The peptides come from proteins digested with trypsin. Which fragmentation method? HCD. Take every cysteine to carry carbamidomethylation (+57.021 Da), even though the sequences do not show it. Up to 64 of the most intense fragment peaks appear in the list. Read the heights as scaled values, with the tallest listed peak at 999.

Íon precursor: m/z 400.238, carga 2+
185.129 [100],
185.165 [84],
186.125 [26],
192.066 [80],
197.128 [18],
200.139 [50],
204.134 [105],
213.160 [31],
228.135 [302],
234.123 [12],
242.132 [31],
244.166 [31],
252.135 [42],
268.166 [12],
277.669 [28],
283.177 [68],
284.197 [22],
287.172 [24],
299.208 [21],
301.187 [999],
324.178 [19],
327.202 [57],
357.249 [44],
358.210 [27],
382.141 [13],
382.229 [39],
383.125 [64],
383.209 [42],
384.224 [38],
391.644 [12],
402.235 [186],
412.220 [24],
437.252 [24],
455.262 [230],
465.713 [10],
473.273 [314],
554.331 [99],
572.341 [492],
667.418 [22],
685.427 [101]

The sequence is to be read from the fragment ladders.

The precursor's neutral mass is 798.461 Da, given m/z 400.238 and charge 2+.

y series, reading in from the C-terminus, initial value water plus a proton (19.018):
y2 204.134: +185.116 = possibly G + K
y3 301.187: +97.053 = P
y4 402.235: +101.048 = T
y5 473.273: +71.038 = A
y6 572.341: +99.068 = V
y7 685.427: +113.086 = L/I
Step from the final y ion to the whole peptide (MH+): 114.04 = maybe N, or G + G

Reading the b ions from the N-terminus, with a proton (1.007) as the start:
b2 228.135: +227.128 = possibly A + R, or L/I + N, or Q + V
b3 327.202: +99.067 = V

What the steps support is [gap 114.04]LVATP[gap 185.116]; they leave the rest open. L is written for L/I.

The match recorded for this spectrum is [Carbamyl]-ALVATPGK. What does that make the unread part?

114.04 Da is [Carbamyl]-A, whose residues add up to 114.043.
185.116 Da is GK, whose residues add up to 185.116.
The whole peptide comes to 798.460 Da, against 798.461 measured.

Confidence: 0.99
Fragment ions: y2 (204.134), y3 (301.187), y4 (402.235), y5 (473.273), y6 (572.341), y7 (685.427), b2 (228.135), b3 (327.202), y2-H2O (186.125), y3-H2O (283.177), y4-H2O (384.224), y5-H2O (455.262), y6-H2O (554.331), y6-H2O(2+) (277.669), y7-H2O (667.418), a2 (200.139), a3 (299.208), internal-LV-CO (185.165), internal-LV (213.160), internal-LVA (284.197)